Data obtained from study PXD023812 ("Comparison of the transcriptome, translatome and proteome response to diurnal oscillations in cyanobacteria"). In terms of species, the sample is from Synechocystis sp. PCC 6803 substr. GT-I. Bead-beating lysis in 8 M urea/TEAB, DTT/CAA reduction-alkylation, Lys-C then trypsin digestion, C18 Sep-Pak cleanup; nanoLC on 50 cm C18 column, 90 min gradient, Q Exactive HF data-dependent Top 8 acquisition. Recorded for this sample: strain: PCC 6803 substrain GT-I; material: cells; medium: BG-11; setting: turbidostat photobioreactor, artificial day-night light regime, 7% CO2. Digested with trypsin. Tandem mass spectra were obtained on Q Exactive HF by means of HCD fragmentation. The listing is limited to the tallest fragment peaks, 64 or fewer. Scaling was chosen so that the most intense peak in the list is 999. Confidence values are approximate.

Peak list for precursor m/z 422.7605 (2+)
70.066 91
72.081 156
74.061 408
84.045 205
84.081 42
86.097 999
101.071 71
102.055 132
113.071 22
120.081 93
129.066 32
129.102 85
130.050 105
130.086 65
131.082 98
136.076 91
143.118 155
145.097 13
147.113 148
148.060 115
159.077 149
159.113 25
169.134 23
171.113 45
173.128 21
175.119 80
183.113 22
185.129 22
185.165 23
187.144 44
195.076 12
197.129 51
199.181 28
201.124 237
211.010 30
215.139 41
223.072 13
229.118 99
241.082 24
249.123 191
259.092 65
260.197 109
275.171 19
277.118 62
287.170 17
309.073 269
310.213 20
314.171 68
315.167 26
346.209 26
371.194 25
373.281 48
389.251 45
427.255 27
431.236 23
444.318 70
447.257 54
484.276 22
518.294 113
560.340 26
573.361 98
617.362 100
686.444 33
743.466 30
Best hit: TGLEALLK
Confidence: 0.99
Modified residues: none; Formula: C38H69N9O12; Calculated monoisotopic mass: 843.5066 Da; Precursor error: -0.1 ppm; Bond coverage: 7 of 7; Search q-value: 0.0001; Protein match: Probable guanosine-3',5'-bis(diphosphate) 3'-pyrophosphohydrolase (spoT, P74007); Protein positions: 532-539; Precursor neutral mass: 843.506 Da; Stretches of unproven order: none
Labelled peaks:
70.066 91 none
72.081 156 none
74.061 408 a1
84.045 205 Imm-E-H2O
84.081 42 Imm-K-NH3
86.097 999 Imm-L/I
101.071 71 none
102.055 132 Imm-E
113.071 22 none
120.081 93 none
129.066 32 none
129.102 85 y1-H2O
130.050 105 none
130.086 65 y1-NH3
131.082 98 a2
136.076 91 none
143.118 155 none
145.097 13 none
147.113 148 y1
148.060 115 none
159.077 149 b2
159.113 25 none
169.134 23 none
171.113 45 none
173.128 21 none
175.119 80 none
183.113 22 none
185.129 22 none
185.165 23 none
187.144 44 none
195.076 12 none
197.129 51 none
199.181 28 none
201.124 237 none
211.010 30 none
215.139 41 none
223.072 13 none
229.118 99 none
241.082 24 none
249.123 191 none
259.092 65 none
260.197 109 y2
275.171 19 none
277.118 62 none
287.170 17 none
309.073 269 none
310.213 20 none
314.171 68 int LEA
315.167 26 none
346.209 26 none
371.194 25 int GLEA
373.281 48 y3
389.251 45 none
427.255 27 int LEAL
431.236 23 none
444.318 70 y4
447.257 54 none
484.276 22 none
518.294 113 none
560.340 26 none
573.361 98 y5
617.362 100 none
686.444 33 y6
743.466 30 y7